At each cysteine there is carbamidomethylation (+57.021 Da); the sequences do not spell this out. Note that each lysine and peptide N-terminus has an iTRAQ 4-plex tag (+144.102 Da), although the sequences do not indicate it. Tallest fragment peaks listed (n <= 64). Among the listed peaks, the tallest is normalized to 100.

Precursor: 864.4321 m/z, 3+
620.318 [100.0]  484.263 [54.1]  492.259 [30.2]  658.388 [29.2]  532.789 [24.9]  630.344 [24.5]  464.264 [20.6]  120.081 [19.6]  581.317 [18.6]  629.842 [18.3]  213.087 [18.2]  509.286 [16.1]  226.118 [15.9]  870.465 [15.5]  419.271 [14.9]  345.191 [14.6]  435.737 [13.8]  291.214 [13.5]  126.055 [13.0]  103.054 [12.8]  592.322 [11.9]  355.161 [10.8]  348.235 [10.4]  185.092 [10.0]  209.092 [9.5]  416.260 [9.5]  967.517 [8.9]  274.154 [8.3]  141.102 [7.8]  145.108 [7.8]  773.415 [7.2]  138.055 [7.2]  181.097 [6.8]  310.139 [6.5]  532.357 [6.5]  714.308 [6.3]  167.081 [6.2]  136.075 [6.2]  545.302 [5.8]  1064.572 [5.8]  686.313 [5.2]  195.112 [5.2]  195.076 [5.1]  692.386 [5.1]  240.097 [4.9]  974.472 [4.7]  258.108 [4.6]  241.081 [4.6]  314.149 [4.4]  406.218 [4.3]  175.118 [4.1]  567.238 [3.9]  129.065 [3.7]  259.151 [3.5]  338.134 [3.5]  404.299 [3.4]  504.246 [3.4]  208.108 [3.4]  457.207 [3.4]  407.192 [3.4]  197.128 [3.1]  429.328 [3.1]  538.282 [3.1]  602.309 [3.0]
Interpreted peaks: 120.08 Imm-F, 145.11 intact tag, 175.12 y1, 185.09 internal PD-CO, 195.11 internal PP, 213.09 internal PD, 226.12 internal QP, 240.10 internal QE-H2O, 258.11 internal QE, 274.15 b1, 310.14 internal PPD, 345.19 b2, 355.16 internal PQE, 407.19 internal PPPD, 416.26 y3, 435.74 y7++, 457.21 internal PDFP, 464.26 a3, 484.26 y8++, 492.26 b3, 504.25 internal PPPPD, 532.79 y9++, 545.30 y4, 567.24 internal PQEPD, 581.32 y10++, 592.32 a4, 602.31 b4-H2O, 620.32 b4, 629.84 y11++, 630.34 y11++ 13C, 658.39 y5, 714.31 internal PQEPDF, 773.42 y6, 870.47 y7, 967.52 y8, 974.47 b7, 1064.57 y9
Putative peptide: EAFQPQEPDFPPPPPDLEQLR
Confidence in the match: almost certain, 99%
Close rivals: none
PTMs: only the fixed ones
Chemical formula: C116[13C]3H175N28[15N]O36
Theoretical neutral mass: 2590.2826 Da
Precursor error: -3.1 ppm
Source protein: Vinculin (VCL, P18206)
Residues: 833-853

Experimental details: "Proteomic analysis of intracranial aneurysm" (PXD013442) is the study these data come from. The sample originates from Homo sapiens. Recorded for this sample: material: brain vessel tissue; groups in itraq mix: control and three intracranial aneurysm subgroups (pooled). Digested with trypsin. The fragmentation method was HCD, and the measurements were made on LTQ Orbitrap.